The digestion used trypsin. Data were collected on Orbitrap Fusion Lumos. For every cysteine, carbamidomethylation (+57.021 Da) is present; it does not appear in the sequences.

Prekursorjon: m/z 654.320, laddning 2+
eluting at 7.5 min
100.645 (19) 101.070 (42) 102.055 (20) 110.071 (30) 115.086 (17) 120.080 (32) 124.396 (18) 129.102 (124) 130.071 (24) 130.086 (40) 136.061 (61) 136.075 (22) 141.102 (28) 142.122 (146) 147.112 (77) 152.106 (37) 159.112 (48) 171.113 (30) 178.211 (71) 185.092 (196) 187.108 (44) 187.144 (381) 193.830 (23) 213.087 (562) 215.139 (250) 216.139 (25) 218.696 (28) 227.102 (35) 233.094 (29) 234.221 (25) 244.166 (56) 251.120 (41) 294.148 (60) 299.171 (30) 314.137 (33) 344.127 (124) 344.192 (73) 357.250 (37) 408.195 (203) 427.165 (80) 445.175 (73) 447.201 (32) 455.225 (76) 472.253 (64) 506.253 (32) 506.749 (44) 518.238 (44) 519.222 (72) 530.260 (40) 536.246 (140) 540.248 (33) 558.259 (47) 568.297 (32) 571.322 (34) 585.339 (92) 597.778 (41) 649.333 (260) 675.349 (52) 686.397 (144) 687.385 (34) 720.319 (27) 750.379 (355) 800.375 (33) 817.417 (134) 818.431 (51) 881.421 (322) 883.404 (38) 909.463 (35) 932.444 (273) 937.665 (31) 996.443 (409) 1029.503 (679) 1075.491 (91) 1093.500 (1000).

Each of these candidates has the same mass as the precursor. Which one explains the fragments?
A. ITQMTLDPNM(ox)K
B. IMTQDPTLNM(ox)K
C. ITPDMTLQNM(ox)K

(C)
Per candidate, the matched b and y ions number 6 for A, 4 for B and 12 for C.

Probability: 0.99
Explained peaks: 147.11 y1, 294.15 y2, 408.20 y3, 536.25 y4, 649.33 y5, 750.38 y6, 881.42 y7, 996.44 y8, 1093.50 y9, 597.78 y10^2+, 215.14 b2, 558.26 b5, 129.10 y1-H2O, 130.09 y1-NH3, 344.19 y3-CH4SO, 472.25 y4-CH4SO, 518.24 y4-H2O, 519.22 y4-NH3, 585.34 y5-CH4SO, 817.42 y7-CH4SO, 932.44 y8-CH4SO, 1029.50 y9-CH4SO, 1075.49 y9-H2O, 540.25 b5-H2O, 187.14 a2, 530.26 a5, 185.09 int PD-CO, 213.09 int PD, 233.09 int MT, 344.13 int PDM, 445.18 int TPDM, 101.07 imm(Q)